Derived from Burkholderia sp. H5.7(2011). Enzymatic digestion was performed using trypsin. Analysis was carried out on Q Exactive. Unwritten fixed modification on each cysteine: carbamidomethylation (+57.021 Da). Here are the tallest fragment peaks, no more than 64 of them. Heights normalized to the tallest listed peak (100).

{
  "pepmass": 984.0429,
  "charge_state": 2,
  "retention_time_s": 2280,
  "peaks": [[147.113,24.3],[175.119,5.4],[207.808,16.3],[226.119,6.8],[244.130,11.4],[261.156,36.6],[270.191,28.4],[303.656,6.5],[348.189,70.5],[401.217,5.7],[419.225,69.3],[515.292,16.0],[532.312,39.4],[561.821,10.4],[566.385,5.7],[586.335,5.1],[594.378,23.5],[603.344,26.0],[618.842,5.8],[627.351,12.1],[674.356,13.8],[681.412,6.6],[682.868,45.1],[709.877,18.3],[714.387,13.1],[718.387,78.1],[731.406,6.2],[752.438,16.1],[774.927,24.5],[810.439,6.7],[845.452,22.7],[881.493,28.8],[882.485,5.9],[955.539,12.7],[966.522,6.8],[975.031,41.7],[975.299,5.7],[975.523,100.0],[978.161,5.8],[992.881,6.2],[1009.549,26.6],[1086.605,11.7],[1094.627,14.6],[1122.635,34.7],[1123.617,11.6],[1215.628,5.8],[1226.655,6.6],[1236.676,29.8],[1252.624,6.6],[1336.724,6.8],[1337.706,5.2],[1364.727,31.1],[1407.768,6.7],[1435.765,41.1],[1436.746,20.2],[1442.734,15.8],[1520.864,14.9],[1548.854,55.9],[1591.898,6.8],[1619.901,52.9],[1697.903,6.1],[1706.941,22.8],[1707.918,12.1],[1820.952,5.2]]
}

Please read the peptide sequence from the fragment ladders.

With m/z 984.0429 and charge 2+, the precursor has a neutral mass of 1966.071 Da.

For the y series, read from the C-terminus and start from water plus a proton (19.018):
y1 147.113: +128.095 = K
y2 261.156: +114.043 = N
y3 348.189: +87.033 = S
y4 419.225: +71.036 = A
y5 532.312: +113.087 = L/I
y6 603.344: +71.032 = A
y7 731.406: +128.062 = Q
y8 845.452: +114.046 = N
y10 1086.605: +241.153 = a gap that may be L/I + Q (this step gives no order)
y? 1697.903: +611.298 = residues left unassigned
Between the last y ion and the whole peptide (MH+): 269.18 = a gap that may be L/I + R (this step gives no order)

Here is the b series, read from the N-terminus and starting from a proton (1.007):
b2 270.191: +269.184 = a gap that may be L/I + R (this step gives no order)
b? 594.378: +324.187 = residues left unassigned
b? 681.412: +87.034 = S
b? 752.438: +71.026 = A
b? 881.493: +129.055 = E
b? 1009.549: +128.056 = Q
b? 1122.635: +113.086 = L/I
b? 1236.676: +114.041 = N
b? 1364.727: +128.051 = Q
b? 1435.765: +71.038 = A
b? 1548.854: +113.089 = L/I
b? 1619.901: +71.047 = A
b? 1706.941: +87.040 = S
Last b ion to whole peptide (MH+, less water): 242.13 = a gap that may be E + L/I, or K + N (this step gives no order)

Sequence with mass gaps: (269.184 Da)(324.187 Da)SAEQLNQALASNK. L = Leu or Ile.

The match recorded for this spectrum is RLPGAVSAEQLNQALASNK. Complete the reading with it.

269.184 Da is RL, whose residues add up to 269.185.
324.187 Da is PGAV, whose residues add up to 324.180.
Calculated mass 1966.060 Da; observed 1966.071 Da.

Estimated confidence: 99%
Explained peaks: y1 +K (147.11), y2 +N (261.16), y3 +S (348.19), y4 +A (419.23), y5 +L (532.31), y6 +A (603.34), y7 +Q (731.41), y8 +N (845.45), y10 +QL (1086.61), y11 +E (1215.63), y17 (1697.90), b2 +RL (270.19), b6 (594.38), b7 +S (681.41), b8 +A (752.44), b9 +E (881.49), b10 +Q (1009.55), b11 +L (1122.64), b11 2+ (561.82), b12 +N (1236.68), b12 2+ (618.84), b13 +Q (1364.73), b13 2+ (682.87), b14 +A (1435.77), b14 2+ (718.39), b15 +L (1548.85), b15 2+ (774.93), b16 +A (1619.90), b16 2+ (810.44), b17 +S (1706.94), b18 +N (1820.95), y2-NH3 (244.13), y4-H2O (401.22), y5-NH3 (515.29), y7-NH3 (714.39), b13-NH3 2+ (674.36), b14-NH3 2+ (709.88), a11 (1094.63), a14 (1407.77), a15 (1520.86), a16 (1591.90), precursor-H2O 2+ (975.03), precursor-NH3 2+ (975.52), PGA internal (226.12)